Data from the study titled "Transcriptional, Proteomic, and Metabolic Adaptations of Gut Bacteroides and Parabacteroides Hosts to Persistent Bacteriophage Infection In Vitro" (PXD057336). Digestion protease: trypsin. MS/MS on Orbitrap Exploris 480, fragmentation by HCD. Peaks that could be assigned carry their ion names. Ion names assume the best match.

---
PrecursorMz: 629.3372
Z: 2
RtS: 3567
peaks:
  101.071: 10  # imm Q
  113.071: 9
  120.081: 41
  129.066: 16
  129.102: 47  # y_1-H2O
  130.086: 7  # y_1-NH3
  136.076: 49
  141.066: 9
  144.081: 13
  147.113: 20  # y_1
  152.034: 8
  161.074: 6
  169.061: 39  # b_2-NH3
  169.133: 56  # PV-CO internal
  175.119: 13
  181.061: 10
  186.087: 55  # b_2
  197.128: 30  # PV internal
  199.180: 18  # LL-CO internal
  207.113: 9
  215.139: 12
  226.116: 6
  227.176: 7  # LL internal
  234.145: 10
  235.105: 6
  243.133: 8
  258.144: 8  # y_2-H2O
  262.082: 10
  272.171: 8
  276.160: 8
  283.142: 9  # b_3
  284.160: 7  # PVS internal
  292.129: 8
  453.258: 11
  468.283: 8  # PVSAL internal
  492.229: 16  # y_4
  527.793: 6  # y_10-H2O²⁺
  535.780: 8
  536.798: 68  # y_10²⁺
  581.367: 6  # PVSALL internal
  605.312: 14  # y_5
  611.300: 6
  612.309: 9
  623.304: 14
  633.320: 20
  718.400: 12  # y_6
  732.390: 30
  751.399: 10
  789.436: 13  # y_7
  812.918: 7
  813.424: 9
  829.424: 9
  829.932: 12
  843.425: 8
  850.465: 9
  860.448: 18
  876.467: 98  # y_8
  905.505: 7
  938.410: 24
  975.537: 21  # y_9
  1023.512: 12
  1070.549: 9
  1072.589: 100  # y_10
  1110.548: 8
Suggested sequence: GQPVSALLSEEK (almost certain)
Chemical formula: C54H92N14O20 | Theoretical neutral mass: 1256.6612 Da | Precursor error: -1.1 ppm | Matched intensity: 57% | Backbone bonds with an ion: 8 of 11 | Source protein: Malate dehydrogenase (mdh, A0A412NWD7) | Protein positions: 192-203 | Taxon: Bacteroides intestinalis